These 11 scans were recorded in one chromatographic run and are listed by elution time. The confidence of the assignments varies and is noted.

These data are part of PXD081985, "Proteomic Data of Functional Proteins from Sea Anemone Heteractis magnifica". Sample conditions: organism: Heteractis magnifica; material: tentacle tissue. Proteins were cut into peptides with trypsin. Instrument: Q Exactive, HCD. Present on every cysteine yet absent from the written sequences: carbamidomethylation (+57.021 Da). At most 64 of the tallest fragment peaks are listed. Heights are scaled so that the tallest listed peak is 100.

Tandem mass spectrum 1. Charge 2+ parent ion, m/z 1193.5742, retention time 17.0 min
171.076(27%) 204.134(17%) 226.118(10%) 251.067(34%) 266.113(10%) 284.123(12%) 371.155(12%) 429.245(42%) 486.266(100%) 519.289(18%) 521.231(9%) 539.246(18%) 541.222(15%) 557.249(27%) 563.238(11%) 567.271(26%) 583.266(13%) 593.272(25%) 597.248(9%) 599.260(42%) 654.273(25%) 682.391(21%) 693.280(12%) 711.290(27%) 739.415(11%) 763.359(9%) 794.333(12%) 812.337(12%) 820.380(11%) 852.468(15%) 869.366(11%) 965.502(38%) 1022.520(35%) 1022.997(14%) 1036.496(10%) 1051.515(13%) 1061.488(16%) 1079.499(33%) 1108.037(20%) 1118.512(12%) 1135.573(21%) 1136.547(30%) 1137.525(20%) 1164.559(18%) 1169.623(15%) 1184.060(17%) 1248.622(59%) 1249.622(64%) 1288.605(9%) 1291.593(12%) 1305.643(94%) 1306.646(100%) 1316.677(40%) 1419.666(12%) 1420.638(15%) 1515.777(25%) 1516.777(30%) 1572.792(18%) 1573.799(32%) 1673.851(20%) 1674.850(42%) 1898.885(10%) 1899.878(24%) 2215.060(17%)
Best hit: none found
Precursor neutral mass: 2385.134 Da

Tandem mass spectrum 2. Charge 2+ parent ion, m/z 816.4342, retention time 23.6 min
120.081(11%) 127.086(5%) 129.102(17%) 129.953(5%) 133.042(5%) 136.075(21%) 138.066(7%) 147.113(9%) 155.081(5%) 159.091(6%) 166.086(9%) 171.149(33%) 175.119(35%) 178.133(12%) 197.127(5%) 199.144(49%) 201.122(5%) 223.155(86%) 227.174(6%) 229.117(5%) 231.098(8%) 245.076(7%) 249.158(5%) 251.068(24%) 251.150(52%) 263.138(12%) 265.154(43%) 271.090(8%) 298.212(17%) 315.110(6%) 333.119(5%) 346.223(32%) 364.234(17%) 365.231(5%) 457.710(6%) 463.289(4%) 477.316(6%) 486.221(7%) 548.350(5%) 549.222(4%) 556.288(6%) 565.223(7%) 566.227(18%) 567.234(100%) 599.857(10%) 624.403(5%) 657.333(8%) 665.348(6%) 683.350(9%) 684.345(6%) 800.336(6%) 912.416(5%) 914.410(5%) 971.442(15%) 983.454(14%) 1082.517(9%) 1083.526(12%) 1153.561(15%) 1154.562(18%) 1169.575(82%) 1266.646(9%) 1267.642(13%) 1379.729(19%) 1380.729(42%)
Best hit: HILLAVANDEELHR via the M+2 peak, 90%
Molecular formula: C71H116N22O22 | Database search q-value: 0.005 | Precursor neutral mass: 1630.854 Da (M+2 peak) | Order not fixed by the main ion series: H1-I2, N8-D9, E10-H13
Matched peaks: 175.119 [y1] | 683.350 [y5] | 912.416 [y7] | 983.454 [y8] | 1082.517 [y9] | 1153.561 [y10] | 1266.646 [y11] | 1379.729 [y12] | 251.150 [b2] | 364.234 [b3] | 477.316 [b4] | 548.350 [b5] | 346.223 [b3-18] | 223.155 [a2] | 298.212 [internal LLA] | 1083.526 [y9+i] | 1154.562 [y10+i] | 1267.642 [y11+i] | 1380.729 [y12+i]

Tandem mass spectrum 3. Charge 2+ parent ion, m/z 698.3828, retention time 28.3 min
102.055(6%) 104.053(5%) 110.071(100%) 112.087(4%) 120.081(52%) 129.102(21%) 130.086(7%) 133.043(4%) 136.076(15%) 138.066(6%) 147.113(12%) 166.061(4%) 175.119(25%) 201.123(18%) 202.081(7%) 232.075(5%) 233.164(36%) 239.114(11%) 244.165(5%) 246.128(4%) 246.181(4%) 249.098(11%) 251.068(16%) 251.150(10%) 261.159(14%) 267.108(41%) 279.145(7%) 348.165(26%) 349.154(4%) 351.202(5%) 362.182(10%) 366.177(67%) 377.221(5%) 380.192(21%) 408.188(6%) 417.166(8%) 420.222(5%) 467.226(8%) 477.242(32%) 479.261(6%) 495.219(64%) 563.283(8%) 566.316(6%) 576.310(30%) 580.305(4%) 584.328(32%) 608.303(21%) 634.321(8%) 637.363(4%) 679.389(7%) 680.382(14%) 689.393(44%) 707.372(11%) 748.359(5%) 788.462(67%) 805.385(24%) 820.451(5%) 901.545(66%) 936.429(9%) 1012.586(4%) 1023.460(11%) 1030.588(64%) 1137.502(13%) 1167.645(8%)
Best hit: unassigned
Precursor neutral mass: 1394.751 Da

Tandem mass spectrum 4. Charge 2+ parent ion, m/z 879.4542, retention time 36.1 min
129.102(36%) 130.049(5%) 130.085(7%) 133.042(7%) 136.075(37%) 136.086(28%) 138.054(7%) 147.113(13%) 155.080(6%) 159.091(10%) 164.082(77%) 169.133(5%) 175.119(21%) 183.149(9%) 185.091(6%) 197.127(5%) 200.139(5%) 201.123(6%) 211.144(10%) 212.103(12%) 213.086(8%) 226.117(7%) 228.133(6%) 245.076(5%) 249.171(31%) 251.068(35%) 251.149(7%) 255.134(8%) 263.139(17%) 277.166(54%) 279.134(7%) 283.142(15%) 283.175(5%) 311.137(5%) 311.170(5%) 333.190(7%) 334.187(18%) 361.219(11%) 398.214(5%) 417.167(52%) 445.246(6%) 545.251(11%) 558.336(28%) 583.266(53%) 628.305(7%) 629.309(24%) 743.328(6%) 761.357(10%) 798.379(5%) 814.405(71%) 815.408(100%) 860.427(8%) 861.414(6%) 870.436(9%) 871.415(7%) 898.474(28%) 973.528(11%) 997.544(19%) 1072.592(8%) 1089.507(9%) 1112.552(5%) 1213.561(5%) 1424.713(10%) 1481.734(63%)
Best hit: [Delta:H(2)C(2)]-HIGPNTDVPAGDIGVGGR, 80%
Precursor neutral mass: 1756.894 Da
Matched peaks: 175.119 [y1] | 558.336 [y6] | 898.474 [y10] | 997.544 [y11] | 1424.713 [y15] | 1481.734 [y16] | 164.082 [b1] | 277.166 [b2] | 334.187 [b3] | 761.357 [b7] | 860.427 [b8] | 629.309 [b6-17] | 136.086 [a1] | 249.171 [a2] | 226.117 [internal PAG]

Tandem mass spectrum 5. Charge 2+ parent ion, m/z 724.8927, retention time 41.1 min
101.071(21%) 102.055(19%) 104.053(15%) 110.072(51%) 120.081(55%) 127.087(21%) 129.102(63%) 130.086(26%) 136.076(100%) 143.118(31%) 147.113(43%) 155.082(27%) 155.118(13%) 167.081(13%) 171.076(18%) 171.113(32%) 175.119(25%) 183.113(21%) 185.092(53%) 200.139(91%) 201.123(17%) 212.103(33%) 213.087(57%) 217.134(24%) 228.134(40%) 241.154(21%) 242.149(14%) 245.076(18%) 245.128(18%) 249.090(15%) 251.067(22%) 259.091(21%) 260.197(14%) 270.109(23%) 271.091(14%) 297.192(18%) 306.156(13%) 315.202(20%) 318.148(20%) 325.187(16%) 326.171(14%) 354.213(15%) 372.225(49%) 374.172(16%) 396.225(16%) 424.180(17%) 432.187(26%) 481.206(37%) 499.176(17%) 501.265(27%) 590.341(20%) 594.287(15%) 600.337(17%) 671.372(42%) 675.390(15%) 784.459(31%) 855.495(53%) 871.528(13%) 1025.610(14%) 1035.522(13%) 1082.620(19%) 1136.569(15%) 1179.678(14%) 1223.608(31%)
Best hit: [Delta:H(2)C(2)]-DAGPGGLAIAVEGPAK, 90%
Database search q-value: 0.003 | Precursor neutral mass: 1447.771 Da | Order not fixed by the main ion series: D1-A2, P14-A15
Matched peaks: 147.113 [y1] | 315.202 [y3] | 372.225 [y4] | 501.265 [y5] | 600.337 [y6] | 671.372 [y7] | 784.459 [y8] | 855.495 [y9] | 1025.610 [y11] | 1082.620 [y12] | 1179.678 [y13] | 590.341 [y13^2] | 213.087 [b2] | 270.109 [b3] | 424.180 [b5] | 481.206 [b6] | 594.287 [b7] | 129.102 [y1-18] | 130.086 [y1-17] | 200.139 [y2-18] | 201.123 [y2-17] | 297.192 [y3-18] | 354.213 [y4-18] | 185.092 [a2] | 212.103 [internal GPG] | 228.134 [internal GGL] | 242.149 [internal GLA] | 325.187 [internal PGGL] | 396.225 [internal PGGLA] | 102.055 [imm(E)]

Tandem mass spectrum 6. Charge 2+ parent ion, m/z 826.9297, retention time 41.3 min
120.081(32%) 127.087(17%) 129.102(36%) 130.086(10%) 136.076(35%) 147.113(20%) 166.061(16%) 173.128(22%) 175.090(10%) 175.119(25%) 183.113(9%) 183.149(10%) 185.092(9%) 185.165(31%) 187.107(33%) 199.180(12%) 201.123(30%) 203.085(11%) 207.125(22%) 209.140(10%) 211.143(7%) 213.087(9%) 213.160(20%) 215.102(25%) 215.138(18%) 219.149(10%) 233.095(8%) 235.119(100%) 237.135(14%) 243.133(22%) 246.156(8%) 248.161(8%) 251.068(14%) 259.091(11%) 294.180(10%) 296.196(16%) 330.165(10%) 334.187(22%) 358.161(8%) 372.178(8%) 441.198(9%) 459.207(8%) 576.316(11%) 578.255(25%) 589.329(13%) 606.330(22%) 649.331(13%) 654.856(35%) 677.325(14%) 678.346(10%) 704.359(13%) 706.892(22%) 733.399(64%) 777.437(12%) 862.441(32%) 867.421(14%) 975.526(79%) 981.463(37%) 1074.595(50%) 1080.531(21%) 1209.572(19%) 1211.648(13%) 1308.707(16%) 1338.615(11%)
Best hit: DVEPHVIEPSFGIGR via the M+1 peak, 99%
Molecular formula: C74H114N20O23 | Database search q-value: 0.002 | Precursor neutral mass: 1651.845 Da (M+1 peak) | Order not fixed by the main ion series: D1-V2, P9-G14
Matched peaks: 175.119 [y1] | 733.399 [y7] | 862.441 [y8] | 975.526 [y9] | 1074.595 [y10] | 1211.648 [y11] | 606.330 [y11^2] | 1308.707 [y12] | 654.856 [y12^2] | 215.102 [b2] | 441.198 [b4] | 578.255 [b5] | 677.325 [b6] | 187.107 [a2] | 649.331 [a6] | 334.187 [internal PHV] | 576.316 [internal PHVIE] | 120.081 [imm(F)]

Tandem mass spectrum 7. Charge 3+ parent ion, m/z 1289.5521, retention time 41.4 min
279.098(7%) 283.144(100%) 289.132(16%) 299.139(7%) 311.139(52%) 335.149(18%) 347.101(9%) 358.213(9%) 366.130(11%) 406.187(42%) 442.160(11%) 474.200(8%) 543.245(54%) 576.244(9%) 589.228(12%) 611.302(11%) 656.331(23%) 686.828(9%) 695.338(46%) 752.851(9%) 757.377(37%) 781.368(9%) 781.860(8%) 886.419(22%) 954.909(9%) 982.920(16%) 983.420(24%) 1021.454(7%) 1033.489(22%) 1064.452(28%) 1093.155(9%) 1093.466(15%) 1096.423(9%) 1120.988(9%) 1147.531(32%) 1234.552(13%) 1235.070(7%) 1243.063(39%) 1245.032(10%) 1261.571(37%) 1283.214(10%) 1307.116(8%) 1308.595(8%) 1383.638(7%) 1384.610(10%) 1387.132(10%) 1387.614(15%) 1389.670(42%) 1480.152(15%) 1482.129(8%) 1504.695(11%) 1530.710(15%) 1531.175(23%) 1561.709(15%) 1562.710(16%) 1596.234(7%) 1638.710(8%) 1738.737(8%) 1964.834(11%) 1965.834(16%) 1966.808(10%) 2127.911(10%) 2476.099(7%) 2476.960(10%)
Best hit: NAPMMMEVCIDINECEQSPCSDGRCVNTIGSYK via the M+1 peak, 45%; CDNSYNM[Oxidation]EASNSPDASDPFKVECTERYSLPNPR, 15%
Precursor neutral mass: 3865.634 Da (M+1 peak)
Matched peaks (best match): 1531.175 [y26^2] | 283.144 [b3] | 1387.614 [b12-18] | 1283.214 [parent-18^3]

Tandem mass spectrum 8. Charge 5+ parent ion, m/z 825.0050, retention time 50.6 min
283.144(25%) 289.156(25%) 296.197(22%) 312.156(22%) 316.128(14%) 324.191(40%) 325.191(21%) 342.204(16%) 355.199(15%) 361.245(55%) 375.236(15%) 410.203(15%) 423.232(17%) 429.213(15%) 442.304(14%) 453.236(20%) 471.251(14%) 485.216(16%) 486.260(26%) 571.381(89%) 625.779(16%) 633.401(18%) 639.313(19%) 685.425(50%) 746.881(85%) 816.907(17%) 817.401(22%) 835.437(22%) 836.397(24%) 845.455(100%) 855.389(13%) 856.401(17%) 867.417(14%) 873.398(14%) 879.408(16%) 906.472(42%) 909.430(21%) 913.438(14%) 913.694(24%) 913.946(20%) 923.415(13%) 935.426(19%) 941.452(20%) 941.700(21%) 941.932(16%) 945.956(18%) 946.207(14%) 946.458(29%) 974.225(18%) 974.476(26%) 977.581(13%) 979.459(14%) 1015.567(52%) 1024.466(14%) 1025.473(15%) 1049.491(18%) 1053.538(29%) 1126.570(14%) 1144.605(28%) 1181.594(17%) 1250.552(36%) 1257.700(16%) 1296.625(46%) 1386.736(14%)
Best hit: no confident match
Precursor neutral mass: 4119.989 Da

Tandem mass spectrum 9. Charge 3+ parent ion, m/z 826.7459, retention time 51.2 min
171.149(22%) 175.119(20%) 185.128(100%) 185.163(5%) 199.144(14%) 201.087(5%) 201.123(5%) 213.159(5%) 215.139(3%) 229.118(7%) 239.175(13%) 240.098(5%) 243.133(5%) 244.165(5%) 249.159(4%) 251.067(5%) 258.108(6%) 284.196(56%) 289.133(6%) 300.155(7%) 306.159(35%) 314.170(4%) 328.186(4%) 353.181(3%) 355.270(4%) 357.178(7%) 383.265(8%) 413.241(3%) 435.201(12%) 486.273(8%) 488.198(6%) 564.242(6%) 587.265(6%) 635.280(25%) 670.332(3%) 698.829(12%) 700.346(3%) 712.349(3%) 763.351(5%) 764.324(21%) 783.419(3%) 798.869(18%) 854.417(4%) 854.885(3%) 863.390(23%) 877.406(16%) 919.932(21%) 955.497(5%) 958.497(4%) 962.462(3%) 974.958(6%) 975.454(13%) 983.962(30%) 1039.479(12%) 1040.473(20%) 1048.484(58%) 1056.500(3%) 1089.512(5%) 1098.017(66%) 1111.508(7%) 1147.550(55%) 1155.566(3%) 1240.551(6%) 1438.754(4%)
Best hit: AIVVEQLEAEREAFLEAD[Methyl]EM[Oxidation]R, 45%; AIVVEQLEAEREAFLE[Methyl]ADEM[Oxidation]R, 20%; AIVVEQLEAEREAFLEADE[Methyl]M[Oxidation]R, 20%
Precursor neutral mass: 2477.216 Da
Matched peaks (best match): 175.119 [y1] | 1040.473 [y8] | 1111.508 [y9] | 1240.551 [y10] | 698.829 [y11^2] | 763.351 [y12^2] | 798.869 [y13^2] | 863.390 [y14^2] | 919.932 [y15^2] | 983.962 [y16^2] | 1048.484 [y17^2] | 1098.017 [y18^2] | 1147.550 [y19^2] | 185.128 [b2] | 284.196 [b3] | 383.265 [b4] | 1438.754 [b13] | 854.885 [y14-17^2] | 974.958 [y16-18^2] | 975.454 [y16-17^2] | 1039.479 [y17-18^2] | 1089.512 [y18-17^2] | 355.270 [a4] | 171.149 [internal VV-28] | 185.163 [internal IV-28] | 199.144 [internal VV] | 201.087 [internal EA] | 201.123 [internal VE-28] | 213.159 [internal IV] | 215.139 [internal LE-28] | 229.118 [internal VE] | 240.098 [internal EQ-18] | 243.133 [internal LE] | 258.108 [internal EQ] | 314.170 [internal LEA] | 328.186 [internal VVE] | 357.178 [internal VEQ]

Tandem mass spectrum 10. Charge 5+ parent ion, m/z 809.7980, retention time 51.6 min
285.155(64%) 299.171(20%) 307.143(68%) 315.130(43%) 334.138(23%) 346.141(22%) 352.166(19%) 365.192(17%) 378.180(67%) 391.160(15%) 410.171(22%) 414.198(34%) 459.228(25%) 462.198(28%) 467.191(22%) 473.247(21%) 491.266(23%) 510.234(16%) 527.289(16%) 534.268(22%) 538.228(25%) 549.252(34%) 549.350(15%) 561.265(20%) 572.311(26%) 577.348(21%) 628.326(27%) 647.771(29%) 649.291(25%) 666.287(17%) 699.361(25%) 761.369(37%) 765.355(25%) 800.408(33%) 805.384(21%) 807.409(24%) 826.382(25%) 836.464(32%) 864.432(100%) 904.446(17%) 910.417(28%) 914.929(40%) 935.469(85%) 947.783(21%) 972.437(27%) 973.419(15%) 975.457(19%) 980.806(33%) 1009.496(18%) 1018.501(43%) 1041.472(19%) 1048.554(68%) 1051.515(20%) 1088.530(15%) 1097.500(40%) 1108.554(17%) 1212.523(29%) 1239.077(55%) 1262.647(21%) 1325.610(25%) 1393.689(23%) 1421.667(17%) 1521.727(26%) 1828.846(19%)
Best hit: NIGFFDAQVIVLNHPGEIHN[Deamidated]GYSPVLDCHTAHIACK, 95%
Molecular formula: C180H270N50O53S2 | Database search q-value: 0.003 | Precursor neutral mass: 4043.954 Da | Order not fixed by the main ion series: N1-G3, F4-A7, L12-H14, P15-H19, G21-S23, P24-V25, C28-H29, C35-K36
Matched peaks: 307.143 [y2] | 378.180 [y3] | 491.266 [y4] | 628.326 [y5] | 699.361 [y6] | 800.408 [y7] | 1097.500 [y9] | 549.252 [y9^2] | 1212.523 [y10] | 1325.610 [y11] | 1521.727 [y13] | 761.369 [y13^2] | 1828.846 [y16] | 914.929 [y16^2] | 972.437 [y17^2] | 1239.077 [y22^2] | 826.382 [y22^3] | 947.783 [y25^3] | 980.806 [y26^3] | 1018.501 [y27^3] | 1051.515 [y28^3] | 285.155 [b3] | 765.355 [b7] | 975.457 [b9-17] | 1088.530 [b10-17] | 299.171 [internal AQV] | 315.130 [internal DAQ] | 334.138 [internal FDA] | 352.166 [internal GFF] | 365.192 [internal LNH] | 410.171 [internal FFD] | 414.198 [internal DAQV] | 462.198 [internal FDAQ] | 467.191 [internal GFFD] | 534.268 [internal PGEIH] | 649.291 [internal PGEIHN[Deamidated]]

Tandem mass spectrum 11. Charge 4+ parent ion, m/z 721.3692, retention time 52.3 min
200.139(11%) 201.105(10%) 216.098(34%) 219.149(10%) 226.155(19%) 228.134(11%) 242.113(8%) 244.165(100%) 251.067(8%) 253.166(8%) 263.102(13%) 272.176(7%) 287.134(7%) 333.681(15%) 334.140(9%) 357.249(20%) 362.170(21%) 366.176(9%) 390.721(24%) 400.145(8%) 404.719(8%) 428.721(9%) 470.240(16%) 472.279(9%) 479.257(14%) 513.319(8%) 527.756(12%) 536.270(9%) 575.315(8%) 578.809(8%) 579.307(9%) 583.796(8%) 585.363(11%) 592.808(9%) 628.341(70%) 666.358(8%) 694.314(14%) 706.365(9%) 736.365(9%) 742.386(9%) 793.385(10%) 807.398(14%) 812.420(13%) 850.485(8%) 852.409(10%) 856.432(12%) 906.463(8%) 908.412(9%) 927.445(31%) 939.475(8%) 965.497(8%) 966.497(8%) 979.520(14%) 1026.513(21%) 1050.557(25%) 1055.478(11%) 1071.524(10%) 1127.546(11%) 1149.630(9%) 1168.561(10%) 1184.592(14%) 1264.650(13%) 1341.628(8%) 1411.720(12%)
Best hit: no reliable match
Precursor neutral mass: 2881.448 Da